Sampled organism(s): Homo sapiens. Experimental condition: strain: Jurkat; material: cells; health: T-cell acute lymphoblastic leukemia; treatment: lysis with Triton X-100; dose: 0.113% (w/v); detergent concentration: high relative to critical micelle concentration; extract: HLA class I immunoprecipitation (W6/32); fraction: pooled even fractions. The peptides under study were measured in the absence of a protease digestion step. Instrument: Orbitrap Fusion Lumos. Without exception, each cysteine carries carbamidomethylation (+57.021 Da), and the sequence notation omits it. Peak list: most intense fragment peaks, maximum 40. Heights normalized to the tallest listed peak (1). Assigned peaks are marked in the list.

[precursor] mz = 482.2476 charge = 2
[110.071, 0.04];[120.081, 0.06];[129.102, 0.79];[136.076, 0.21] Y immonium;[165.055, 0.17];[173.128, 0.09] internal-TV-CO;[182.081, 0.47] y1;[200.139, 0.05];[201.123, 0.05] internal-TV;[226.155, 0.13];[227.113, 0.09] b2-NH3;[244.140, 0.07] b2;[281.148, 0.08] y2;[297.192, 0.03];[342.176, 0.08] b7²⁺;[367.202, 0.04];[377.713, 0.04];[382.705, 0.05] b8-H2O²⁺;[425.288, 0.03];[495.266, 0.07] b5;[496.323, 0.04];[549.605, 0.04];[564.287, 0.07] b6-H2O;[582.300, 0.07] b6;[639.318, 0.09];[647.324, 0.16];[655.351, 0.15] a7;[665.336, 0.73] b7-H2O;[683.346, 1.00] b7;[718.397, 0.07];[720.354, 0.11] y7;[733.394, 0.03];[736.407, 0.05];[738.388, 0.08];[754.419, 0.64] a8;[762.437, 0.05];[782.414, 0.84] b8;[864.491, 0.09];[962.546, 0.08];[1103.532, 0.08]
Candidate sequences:
1. SRPPGSTVY - 99%
Share of listed intensity explained: 69%
Bond coverage: 5 of 8
Order not shown by the fragments: S1-R2, P3-G5